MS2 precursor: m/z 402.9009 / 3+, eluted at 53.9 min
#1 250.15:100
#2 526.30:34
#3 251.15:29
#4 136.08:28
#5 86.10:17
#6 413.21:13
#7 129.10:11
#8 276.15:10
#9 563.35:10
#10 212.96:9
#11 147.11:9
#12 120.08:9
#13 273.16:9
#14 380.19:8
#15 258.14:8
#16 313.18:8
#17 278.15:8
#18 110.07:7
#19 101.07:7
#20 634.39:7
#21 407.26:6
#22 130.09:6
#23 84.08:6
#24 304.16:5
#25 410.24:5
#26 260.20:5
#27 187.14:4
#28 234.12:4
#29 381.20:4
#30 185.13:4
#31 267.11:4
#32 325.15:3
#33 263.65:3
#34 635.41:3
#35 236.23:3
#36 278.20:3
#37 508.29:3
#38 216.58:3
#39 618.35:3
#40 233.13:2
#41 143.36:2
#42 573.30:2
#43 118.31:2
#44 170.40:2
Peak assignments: 147.11 [y1], 260.20 [y2], 407.26 [y3], 563.35 [y5], 634.39 [y6], 185.13 [b2], 313.18 [b3], 410.24 [b4], 573.30 [b5], 129.10 [y1-H2O], 130.09 [y1-NH3], 304.16 [internal GVF], 84.08 [immonium K-NH3], 86.10 [immonium L/I], 101.07 [immonium Q], 120.08 [immonium F], 136.08 [immonium Y]
Leading candidate: LAQPYAGVFLK
Match probability: 0.99
Elemental formula: C59H91N13O14 | Calculated mass: 1205.6808 Da | Error: +0.0 ppm | Matched intensity: 34% | Bond coverage: 8 of 10 | Protein match: Lon protease homolog, mitochondrial (LONP1, Q59HJ6) | Taxon: Bos taurus | Order taken from the database: L1-A2, G7-V8

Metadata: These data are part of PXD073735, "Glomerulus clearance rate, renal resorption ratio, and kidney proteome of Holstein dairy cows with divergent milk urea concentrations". Biological source: Bos taurus. Recorded for this sample: strain: German Holstein; material: kidney cortex and medulla; medium: total mixed ration, 15% crude protein. Proteolysis was carried out with trypsin. Instrument for these spectra: Q Exactive HF.